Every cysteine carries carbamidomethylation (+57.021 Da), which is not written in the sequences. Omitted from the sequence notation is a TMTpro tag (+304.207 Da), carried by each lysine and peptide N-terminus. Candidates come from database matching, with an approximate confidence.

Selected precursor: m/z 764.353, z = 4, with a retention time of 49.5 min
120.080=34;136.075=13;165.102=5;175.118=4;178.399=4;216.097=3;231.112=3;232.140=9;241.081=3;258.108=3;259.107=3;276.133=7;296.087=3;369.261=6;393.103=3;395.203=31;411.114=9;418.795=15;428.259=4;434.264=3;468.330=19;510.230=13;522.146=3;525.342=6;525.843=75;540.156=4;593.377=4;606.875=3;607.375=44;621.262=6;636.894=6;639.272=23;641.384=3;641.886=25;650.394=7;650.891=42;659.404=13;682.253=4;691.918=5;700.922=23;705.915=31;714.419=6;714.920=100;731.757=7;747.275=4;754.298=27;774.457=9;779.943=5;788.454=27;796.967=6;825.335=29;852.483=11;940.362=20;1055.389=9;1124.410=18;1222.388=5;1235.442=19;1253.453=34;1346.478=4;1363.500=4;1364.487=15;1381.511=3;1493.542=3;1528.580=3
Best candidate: KVVDYSQFQES(+79.97)DDADEDYGR
Confidence in the match: very strong, 99%
Alternative assignments: none close
Modified residues: phosphorylation on S11; Intensity explained: 78%; Bond coverage: 19 of 19; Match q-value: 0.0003; Precursor neutral mass: 3053.383 Da
Assigned peaks: F immonium (120.080) | Y immonium (136.075) | y1 (175.118) | int SQ (216.097) | y2 (232.140) | int QE (258.108) | int QF (276.133) | b1++ (369.261) | y3 (395.203) | b2++ (418.795) | b3++ (468.330) | y4 (510.230) | b4++ (525.843) | b5++ (607.375) | y5-H2O (621.262) | y5 (639.272) | b6-H2O++ (641.886) | b6++ (650.891) | b7-H2O++ (705.915) | b7++ (714.920) | y6 (754.298) | b8-NH3++ (779.943) | b8++ (788.454) | y7 (825.335) | b9++ (852.483) | y8 (940.362) | y9 (1055.389) | y10-H3PO4 (1124.410) | y10 (1222.388) | y11-H3PO4 (1253.453) | y12-H3PO4 (1381.511) | y13-H3PO4 (1528.580)

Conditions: Source organism: Homo sapiens. Experimental condition: extract: phosphopeptide enrichment (Fe-NTA). Digest: trypsin. MS instrument: Orbitrap Fusion Lumos | fragmentation: HCD.